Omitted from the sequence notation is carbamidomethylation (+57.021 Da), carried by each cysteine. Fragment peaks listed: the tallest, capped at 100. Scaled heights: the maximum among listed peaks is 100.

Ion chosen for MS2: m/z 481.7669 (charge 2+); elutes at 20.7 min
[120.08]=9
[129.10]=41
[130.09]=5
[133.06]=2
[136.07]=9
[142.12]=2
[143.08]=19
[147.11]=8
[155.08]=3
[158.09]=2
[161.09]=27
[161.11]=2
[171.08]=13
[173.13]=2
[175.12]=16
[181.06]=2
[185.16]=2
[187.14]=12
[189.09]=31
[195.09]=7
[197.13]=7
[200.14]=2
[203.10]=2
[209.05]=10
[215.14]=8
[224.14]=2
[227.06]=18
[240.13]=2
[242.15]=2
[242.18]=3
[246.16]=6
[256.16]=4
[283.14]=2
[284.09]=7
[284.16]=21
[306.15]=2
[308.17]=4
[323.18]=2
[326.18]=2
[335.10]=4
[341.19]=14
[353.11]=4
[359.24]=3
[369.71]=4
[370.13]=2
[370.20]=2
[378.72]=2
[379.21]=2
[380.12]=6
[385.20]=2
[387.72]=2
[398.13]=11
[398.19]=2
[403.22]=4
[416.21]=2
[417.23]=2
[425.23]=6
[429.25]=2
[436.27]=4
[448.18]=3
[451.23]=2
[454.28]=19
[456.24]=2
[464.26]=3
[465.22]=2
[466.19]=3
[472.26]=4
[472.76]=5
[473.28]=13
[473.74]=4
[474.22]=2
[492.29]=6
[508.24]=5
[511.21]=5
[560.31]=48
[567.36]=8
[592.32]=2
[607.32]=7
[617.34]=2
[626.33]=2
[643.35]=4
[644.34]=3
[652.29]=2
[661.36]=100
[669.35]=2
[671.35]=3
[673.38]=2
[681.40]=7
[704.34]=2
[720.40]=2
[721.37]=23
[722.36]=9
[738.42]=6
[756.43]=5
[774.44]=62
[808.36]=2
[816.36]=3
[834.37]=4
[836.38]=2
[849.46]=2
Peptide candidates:
1. STLTSNLAR 99%
Mods: none
Intensity explained: 51%
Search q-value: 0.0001
Source protein: Cytosolic Fe-S cluster assembly factor NUBP1 homolog (nubp-1, Q93459)
Protein positions: 73-81
Peak assignments: 661.36 y6, 774.44 y7, 560.31 y5, 189.09 b2, 161.09 a2, 284.16 b3-H2O, 175.12 y1, 171.08 b2-H2O, 473.28 y4, 187.14 internal-TL-CO, 215.14 internal-TL, 197.13 internal-TL-H2O, 246.16 y2, 756.43 y7-H2O, 472.76 precursor-H2O^2, 403.22 b4, 643.35 y6-H2O, 359.24 y3, 379.21 y7-NH3^2, 385.20 b4-H2O, 378.72 y7-H2O^2, 387.72 y7^2, 158.09 y1-NH3, 416.21 internal-LTSN, 429.25 y8-H2O^2

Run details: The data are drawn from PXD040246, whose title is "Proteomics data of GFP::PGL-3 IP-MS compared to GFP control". Sampled organism(s): Caenorhabditis elegans. Experimental condition: material: embryos; treatment: heat stress (26 °C); extract: GFP-Trap immunoprecipitation. Peptides were generated by digestion with trypsin. Instrument and fragmentation method: Orbitrap Exploris 480, HCD.